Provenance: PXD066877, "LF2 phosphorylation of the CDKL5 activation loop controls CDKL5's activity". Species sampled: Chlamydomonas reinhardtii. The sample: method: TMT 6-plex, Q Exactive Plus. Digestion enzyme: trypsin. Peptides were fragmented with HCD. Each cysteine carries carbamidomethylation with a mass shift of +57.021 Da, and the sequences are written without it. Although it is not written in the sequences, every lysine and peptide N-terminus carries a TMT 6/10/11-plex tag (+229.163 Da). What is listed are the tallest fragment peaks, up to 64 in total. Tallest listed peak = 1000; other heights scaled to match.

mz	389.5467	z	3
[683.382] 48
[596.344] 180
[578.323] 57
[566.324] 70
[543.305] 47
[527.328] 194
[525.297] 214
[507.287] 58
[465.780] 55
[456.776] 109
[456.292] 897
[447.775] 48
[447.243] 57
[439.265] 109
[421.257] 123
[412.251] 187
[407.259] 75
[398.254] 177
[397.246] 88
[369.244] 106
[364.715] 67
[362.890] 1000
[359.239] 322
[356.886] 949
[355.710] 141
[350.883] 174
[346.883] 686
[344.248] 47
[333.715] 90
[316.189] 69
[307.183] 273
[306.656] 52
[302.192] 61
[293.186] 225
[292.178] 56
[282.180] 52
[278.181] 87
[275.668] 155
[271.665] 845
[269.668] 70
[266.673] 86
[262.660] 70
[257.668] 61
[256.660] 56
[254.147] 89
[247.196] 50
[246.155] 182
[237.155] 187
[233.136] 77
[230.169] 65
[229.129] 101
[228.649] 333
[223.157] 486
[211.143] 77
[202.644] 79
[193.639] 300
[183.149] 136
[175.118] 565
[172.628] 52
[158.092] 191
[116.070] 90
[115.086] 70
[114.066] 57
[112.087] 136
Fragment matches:
112.087  immonium R-NH3
158.092  y1-NH3+
175.118  y1+
183.149  internal PL-CO
193.639  b1++
211.143  internal PL
228.649  y4++
229.129  y2-NH3+
230.169  tag ion
237.155  b2++
246.155  y2+
271.665  b3-H3PO4++
282.180  internal APL
307.183  b4-H3PO4++
355.710  b5-H3PO4++
356.886  prec-H3PO4+++
359.239  y3+
412.251  b6-H3PO4++
439.265  y4-NH3+
447.775  b7-H3PO4++
456.292  y4+
527.328  y5+
596.344  y6-H3PO4+
683.382  y7-H3PO4+
Candidate peptides: {"RSS[Phospho]APLAR": 0.95}
Formula: C43[13C]4H85N15[15N]O16P | Cleavages seen: 7 of 7 | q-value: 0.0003 | Source protein: Uncharacterized protein (CHLRE_04g228550v5, A0A2K3DUU5) | Position in protein: 3637-3644 | Taxon: Chlamydomonas reinhardtii | Precursor neutral mass: 1165.618 Da | Order not fixed by the main ion series: none